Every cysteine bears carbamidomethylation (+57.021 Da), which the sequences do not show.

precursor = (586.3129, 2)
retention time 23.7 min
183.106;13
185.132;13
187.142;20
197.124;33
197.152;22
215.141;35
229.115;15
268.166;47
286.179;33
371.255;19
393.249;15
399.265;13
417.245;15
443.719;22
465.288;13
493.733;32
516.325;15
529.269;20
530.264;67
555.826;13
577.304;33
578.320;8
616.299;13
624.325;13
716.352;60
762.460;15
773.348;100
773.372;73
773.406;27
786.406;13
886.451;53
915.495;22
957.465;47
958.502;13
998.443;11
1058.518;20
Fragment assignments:
* 185.132 = int. AI
* 187.142 = a2
* 197.124 = b2-H2O
* 215.141 = b2
* 268.166 = b3-H2O
* 286.179 = b3
* 399.265 = b4
* 443.719 = y8^2+
* 530.264 = y5
* 577.304 = precursor-H2O^2+
* 716.352 = y6
* 773.372 = y7
* 886.451 = y8
* 957.465 = y9
* 1058.518 = y10
Leading candidate: ITAIGWSPNGR [99%]
Mods: none | Elemental formula: C52H82N16O15 | Monoisotopic mass: 1170.6146 Da | Mass error: -2.8 ppm | Intensity explained: 57% | Bonds covered: 6 of 10 | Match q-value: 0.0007

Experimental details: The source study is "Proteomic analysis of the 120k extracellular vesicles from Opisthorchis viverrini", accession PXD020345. Sample from Opisthorchis viverrini. The sample: material: 120k extracellular vesicles from adult worm excretory/secretory products; medium: RPMI 1640 with 1% glucose; extract: intravesicular cargo proteins (sonication release); fraction: gel slice 2. The protease here was trypsin. Which instrument? TripleTOF 6600.